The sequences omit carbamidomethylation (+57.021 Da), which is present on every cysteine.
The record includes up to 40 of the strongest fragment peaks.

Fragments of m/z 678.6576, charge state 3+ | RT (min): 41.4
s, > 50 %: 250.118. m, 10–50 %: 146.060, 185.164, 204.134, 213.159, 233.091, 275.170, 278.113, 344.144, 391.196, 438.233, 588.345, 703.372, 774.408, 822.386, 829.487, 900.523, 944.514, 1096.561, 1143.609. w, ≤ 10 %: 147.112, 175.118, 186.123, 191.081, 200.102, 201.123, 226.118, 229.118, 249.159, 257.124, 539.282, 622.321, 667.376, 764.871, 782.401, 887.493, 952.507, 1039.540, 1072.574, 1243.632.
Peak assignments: 147.112 -> y1; 204.134 -> y2; 275.170 -> y3; 438.233 -> y4; 539.282 -> y5; 667.376 -> y6; 782.401 -> y7; 952.507 -> y9; 1039.540 -> y10; 1096.561 -> y11; 1243.632 -> y12; 622.321 -> y12 2+; 764.871 -> y16 2+; 822.386 -> y17 2+; 278.113 -> b2; 391.196 -> b3; 186.123 -> y2-H2O; 250.118 -> a2; 201.123 -> int. ID-CO; 229.118 -> int. ID
Putative peptide: NYIDGGGNFGSGLDKTYAGK
Estimated probability: 0.99
Next best: none
PTMs: none | Calculated monoisotopic mass: 2032.9490 Da | Precursor mass error: +1.0 ppm | Organism: Phaeodactylum tricornutum
Apparently also in the isolation window: VIAQGLADAATVAR/2 at m/z 678.38, with 175.118 -> y1; 213.159 -> b2; 588.345 -> y6; 703.372 -> y7; 774.408 -> y8; 887.493 -> y9; 944.514 -> y10; 1072.574 -> y11; 1143.609 -> y12

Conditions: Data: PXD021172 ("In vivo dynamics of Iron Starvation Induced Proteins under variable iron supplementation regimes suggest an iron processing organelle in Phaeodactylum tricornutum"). The sample under study is from Phaeodactylum tricornutum. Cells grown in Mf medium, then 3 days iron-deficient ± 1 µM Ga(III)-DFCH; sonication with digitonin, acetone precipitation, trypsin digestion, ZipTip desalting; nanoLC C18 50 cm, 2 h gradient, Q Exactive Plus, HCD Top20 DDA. The sample: material: cells. enzyme=trypsin. Run on Q Exactive Plus.